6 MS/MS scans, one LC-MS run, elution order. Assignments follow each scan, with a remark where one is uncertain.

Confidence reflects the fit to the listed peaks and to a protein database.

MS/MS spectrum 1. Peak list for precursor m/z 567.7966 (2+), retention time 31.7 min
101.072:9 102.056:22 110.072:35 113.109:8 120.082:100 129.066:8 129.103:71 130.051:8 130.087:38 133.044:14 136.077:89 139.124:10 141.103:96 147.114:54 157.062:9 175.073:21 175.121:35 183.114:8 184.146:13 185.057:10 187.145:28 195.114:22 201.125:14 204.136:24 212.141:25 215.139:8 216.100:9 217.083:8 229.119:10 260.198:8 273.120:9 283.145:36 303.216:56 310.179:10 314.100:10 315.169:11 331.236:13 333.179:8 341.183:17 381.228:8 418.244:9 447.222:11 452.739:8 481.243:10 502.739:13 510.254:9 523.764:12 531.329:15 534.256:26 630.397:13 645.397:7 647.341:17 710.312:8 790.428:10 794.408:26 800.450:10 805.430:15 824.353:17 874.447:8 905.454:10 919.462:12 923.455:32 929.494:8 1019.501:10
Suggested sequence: LDNC[Carbamidomethyl]VIDKR via the M+2 peak
Estimated probability: 0.99
Formula: C46H81N15O16S
Theoretical neutral mass: 1131.5706 Da
Cleavages seen: 8 of 8
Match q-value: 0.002
Fragment matches:
303.216: y2
175.121: y1
531.329: y4
133.044: Imm-C(cam)
201.125: a2
630.397: y5
315.169: a3
229.119: b2
1019.501: y8
790.428: y6
418.244: y3
510.254: y8²⁺
452.739: y7²⁺

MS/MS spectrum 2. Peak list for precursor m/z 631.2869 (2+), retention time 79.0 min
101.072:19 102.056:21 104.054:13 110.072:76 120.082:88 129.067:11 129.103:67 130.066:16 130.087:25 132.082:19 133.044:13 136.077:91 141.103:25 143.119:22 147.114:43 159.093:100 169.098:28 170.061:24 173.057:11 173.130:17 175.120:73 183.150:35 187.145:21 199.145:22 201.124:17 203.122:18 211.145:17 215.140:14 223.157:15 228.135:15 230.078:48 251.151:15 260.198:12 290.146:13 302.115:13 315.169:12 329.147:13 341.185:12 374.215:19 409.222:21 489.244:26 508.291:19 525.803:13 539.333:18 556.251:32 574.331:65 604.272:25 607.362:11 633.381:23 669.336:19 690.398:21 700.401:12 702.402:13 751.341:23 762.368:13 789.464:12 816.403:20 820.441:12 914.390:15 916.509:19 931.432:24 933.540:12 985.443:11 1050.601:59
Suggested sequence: GSWDFIHEDR
Estimated probability: 0.90
Formula: C56H76N16O18
Theoretical neutral mass: 1260.5523 Da
Cleavages seen: 6 of 9
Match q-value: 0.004
Specificity: one end was not made by the enzyme
Fragment matches:
159.093: Imm-W
120.082: Imm-F
110.072: Imm-H
175.120: y1
556.251: y4
931.432: y7
102.056: Imm-E
816.403: y6
669.336: y5
290.146: y2

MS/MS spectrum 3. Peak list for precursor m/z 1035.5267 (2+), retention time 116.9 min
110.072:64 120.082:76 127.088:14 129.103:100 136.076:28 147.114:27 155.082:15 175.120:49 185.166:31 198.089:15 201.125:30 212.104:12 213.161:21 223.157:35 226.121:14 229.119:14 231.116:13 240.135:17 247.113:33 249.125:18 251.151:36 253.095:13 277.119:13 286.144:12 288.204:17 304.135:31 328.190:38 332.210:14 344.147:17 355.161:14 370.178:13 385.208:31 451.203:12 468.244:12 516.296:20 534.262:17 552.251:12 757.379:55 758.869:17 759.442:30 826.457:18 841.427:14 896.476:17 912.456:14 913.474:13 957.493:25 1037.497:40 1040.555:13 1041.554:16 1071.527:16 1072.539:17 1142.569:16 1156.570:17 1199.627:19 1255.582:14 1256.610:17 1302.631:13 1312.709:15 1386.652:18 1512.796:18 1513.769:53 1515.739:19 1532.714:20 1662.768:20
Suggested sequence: VLDLDPNFDKANEIYFR via the M+1 peak
Estimated probability: 0.99
Formula: C95H141N23O29
Theoretical neutral mass: 2068.0266 Da
Cleavages seen: 8 of 16
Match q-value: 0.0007
Fragment matches:
120.082: Imm-F
757.379: y12²⁺
1513.769: y12
175.120: y1
328.190: b3
185.166: a2
136.076: Imm-Y
213.161: b2
344.147: int(DLD)
1041.554: y8+i
912.456: y7
841.427: y6
1302.631: y10
1040.555: y8

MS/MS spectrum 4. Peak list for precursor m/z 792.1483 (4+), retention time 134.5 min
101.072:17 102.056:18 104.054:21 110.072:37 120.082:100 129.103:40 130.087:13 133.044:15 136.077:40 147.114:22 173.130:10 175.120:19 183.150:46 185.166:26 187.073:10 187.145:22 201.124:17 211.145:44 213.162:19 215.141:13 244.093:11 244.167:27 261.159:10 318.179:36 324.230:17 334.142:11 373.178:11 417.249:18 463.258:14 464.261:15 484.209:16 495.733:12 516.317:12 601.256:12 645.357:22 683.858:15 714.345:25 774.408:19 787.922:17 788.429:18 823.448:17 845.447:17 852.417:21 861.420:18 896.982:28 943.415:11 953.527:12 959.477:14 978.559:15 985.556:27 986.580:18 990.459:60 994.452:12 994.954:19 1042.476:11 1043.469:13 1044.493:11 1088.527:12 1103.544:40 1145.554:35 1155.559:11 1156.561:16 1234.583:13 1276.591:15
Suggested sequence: DEGLHTDFAC[Carbamidomethyl]LLFAHLQNRPSPEIVER via the M+1 peak
Estimated probability: 0.90
Formula: C139H214N40O43S
Theoretical neutral mass: 3163.5509 Da
Cleavages seen: 7 of 26
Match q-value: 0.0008
Fragment matches:
120.082: Imm-F
110.072: Imm-H
896.982: y15²⁺
645.357: y5
175.120: y1
102.056: Imm-E
788.429: y13²⁺+i
823.448: y14²⁺
101.072: Imm-Q
787.922: y13²⁺
133.044: Imm-C(cam)
516.317: y4
953.527: y16²⁺

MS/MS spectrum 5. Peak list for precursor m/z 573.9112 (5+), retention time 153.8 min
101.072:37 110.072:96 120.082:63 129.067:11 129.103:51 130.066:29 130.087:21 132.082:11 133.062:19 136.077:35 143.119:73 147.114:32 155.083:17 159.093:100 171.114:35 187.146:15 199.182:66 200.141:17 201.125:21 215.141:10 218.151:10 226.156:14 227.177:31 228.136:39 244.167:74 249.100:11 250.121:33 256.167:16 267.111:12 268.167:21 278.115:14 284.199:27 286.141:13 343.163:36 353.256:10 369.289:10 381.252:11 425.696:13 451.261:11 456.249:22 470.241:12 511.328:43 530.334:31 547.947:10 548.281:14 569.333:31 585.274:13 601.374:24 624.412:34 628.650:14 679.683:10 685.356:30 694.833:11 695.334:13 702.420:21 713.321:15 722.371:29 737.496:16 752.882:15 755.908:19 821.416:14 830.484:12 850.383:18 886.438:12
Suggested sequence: LLGIGDIQGLIEHVQSLNLHQDEGHK via the M+2 peak
Estimated probability: 0.90
Formula: C125H203N37O40
Theoretical neutral mass: 2862.4988 Da
Cleavages seen: 12 of 25
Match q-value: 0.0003
Fragment matches:
110.072: Imm-H
199.182: a2
129.103: y1-H2O
228.136: int(GIG)
101.072: Imm-Q
343.163: int(GIGD)
147.114: y1
227.177: b2
569.333: b6
685.356: y18³⁺
284.199: b3
130.087: y1-NH3
850.383: y7
752.882: y13²⁺
713.321: y6
548.281: y14³⁺+i
628.650: y16³⁺
821.416: y14²⁺
695.334: y12-NH3²⁺+i
286.141: int(IGD)
585.274: y5
425.696: y7²⁺
470.241: y4
694.833: y12-NH3²⁺
547.947: y14³⁺

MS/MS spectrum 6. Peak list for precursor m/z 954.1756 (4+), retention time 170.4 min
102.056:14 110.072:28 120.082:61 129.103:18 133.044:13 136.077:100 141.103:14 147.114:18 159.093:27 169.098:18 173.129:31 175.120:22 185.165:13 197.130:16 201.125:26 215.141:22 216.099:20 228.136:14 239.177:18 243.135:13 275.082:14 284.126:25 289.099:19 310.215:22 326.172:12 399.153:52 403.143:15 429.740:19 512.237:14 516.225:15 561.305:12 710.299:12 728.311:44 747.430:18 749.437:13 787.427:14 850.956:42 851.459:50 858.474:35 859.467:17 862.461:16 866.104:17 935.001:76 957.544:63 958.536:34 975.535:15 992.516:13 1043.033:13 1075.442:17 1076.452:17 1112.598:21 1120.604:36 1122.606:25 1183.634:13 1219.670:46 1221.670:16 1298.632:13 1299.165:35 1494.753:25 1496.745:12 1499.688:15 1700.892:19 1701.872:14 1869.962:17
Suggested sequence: SLEEGYMYEALNNFVNC[Carbamidomethyl]YDPTLLSGENHSEGMK via the M+2 peak
Estimated probability: 0.25
Next best: none of these (confidence 0.75)
Fragment matches:
136.077: Imm-Y
120.082: Imm-F
173.129: a2
110.072: Imm-H
201.125: b2
147.114: y1
129.103: y1-H2O
1076.452: y10+i
1075.442: y10
516.225: b5
1499.688: y14
102.056: Imm-E
133.044: Imm-C(cam)

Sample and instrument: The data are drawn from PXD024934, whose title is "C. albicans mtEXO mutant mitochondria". Sample species: Candida albicans. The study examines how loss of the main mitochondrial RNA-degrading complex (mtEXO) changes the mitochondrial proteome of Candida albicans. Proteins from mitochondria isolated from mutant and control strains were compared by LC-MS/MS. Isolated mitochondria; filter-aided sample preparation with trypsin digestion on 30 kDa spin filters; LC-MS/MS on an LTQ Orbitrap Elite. The sample: material: isolated mitochondria; extract: FASP trypsin digest. Digestion was done with trypsin. Instrument: LTQ Orbitrap Elite; fragmentation: HCD.